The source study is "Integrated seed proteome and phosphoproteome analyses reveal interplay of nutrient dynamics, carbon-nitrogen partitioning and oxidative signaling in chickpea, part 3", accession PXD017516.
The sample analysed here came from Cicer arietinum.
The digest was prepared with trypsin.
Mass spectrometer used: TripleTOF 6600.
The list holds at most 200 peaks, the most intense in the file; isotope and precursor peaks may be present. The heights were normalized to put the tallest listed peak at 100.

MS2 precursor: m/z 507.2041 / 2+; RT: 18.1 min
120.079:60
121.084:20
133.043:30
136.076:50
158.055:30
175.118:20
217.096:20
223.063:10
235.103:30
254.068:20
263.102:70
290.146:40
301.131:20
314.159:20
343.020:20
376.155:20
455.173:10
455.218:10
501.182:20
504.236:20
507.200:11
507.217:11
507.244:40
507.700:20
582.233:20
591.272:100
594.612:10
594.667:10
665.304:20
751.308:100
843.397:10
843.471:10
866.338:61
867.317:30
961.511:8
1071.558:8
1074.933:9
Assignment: FDC[Carbamidomethyl]SVDDR
Certainty: near certain
Error: +1.6 ppm
Intensity explained: 55%
From protein: Uncharacterized protein LOC101503468 isoform X1 (LOC101503468, A0A1S2YZH4)
Residues: 89-96
Observed mass: 1012.394 Da
Order not shown by the fragments: V5-D6
Fragment assignments:
imm(F)	120.079
imm(C(cam))	133.043
y1	175.118
a2	235.103
b2	263.102
y2	290.146
y6 2+	376.155
y4	504.236
precursor 2+	507.200
y5	591.272
y6	751.308
y7	866.338